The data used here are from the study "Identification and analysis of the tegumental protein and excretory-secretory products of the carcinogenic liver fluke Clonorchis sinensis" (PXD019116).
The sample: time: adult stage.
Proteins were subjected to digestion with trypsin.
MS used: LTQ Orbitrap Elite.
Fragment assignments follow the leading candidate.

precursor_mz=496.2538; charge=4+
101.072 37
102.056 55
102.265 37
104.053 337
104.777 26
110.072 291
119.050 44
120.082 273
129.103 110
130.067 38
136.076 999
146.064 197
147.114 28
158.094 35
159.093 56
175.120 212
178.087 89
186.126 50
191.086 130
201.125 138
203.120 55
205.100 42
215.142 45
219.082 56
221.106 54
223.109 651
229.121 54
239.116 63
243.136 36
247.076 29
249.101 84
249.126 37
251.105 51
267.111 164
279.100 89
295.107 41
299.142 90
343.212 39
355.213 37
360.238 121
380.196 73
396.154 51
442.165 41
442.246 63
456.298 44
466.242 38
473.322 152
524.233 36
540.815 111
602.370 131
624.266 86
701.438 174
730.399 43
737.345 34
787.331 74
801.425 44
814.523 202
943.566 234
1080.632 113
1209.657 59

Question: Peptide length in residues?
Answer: A total of 16 residues.

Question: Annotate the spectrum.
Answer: y1 (175.120) | y3 (360.238) | y4 (473.322) | y5 (602.370) | y6 (701.438) | y7 (814.523) | y8 (943.566) | y9 (1080.632) | y9^2+ (540.815) | y10 (1209.657) | b2 (219.082) | y1-17 (158.094) | y3-17 (343.212) | y4-17 (456.298) | a2 (191.086) | int(GK) (186.126) | int(DI-28) (201.125) | int(IE-28) (215.142) | int(SY-28) (223.109) | int(DI) (229.121) | int(EH-28) (239.116) | int(IE) (243.136) | int(EH-18) (249.101) | int(SY) (251.105) | int(EH) (267.111) | int(YD) (279.100) | int(IEH) (380.196) | int(EHE) (396.154) | int(YYD) (442.165) | E immonium (102.056) | M immonium (104.053) | H immonium (110.072) | Y immonium (136.076)

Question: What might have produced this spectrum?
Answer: MSYYDIEHEIVELGKR
Confidence: 0.99

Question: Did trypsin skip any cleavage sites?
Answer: Missed cleavages: 1; C-terminal to K15.

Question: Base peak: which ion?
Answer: Peak at m/z 136.076, assigned Y immonium: the immonium ion of tyrosine.

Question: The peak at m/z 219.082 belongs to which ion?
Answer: m/z 219.082 = b2; the first 2 residues (MS), charge 1+.

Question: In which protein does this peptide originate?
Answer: Dihydrolipoyllysine-residue succinyltransferase component of 2-oxoglutarate dehydrogenase complex, mitochondrial (CSKR_100793, A0A3R7G5K9, Clonorchis sinensis), residues 321 to 336; it is shared, with other genes numbering 1.